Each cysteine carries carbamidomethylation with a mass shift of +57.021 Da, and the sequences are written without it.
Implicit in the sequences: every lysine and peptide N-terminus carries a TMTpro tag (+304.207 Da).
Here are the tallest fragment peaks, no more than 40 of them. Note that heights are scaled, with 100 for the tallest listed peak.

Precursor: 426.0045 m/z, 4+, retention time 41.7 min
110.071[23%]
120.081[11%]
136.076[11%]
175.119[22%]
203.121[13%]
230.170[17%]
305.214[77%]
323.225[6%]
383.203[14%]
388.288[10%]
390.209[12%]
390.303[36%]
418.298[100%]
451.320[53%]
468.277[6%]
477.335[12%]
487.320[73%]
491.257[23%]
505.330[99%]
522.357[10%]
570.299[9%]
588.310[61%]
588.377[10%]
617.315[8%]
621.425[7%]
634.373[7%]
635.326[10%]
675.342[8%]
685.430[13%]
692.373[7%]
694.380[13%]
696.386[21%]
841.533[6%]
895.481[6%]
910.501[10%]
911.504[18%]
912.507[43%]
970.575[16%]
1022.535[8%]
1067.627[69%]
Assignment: LSEPERPHK - 99%
Elemental formula: C63[13C]14H127N17[15N]4O21
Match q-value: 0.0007
Protein: Elongin-A (Eloa, Q8CB77)
Position in protein: 136-144
Order taken from the database: none
Peak labels:
110.071  imm H
305.214  intact tag
383.203  int. PER
390.303  a(1)
418.298  b(1)
451.320  y(1)
477.335  a(2)
487.320  b(2)-H2O
505.330  b(2)
588.377  y(2)
617.315  int. PERPH
634.373  b(3)
685.430  y(3)
841.533  y(4)
970.575  y(5)
1067.627  y(6)

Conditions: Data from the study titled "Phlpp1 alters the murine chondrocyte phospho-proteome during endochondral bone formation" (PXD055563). The analysed material came from Mus musculus. Experimental condition: material: chondrocytes; extract: total protein (unenriched); fraction: 04. Proteins were digested with trypsin. Recorded on Orbitrap Fusion Lumos.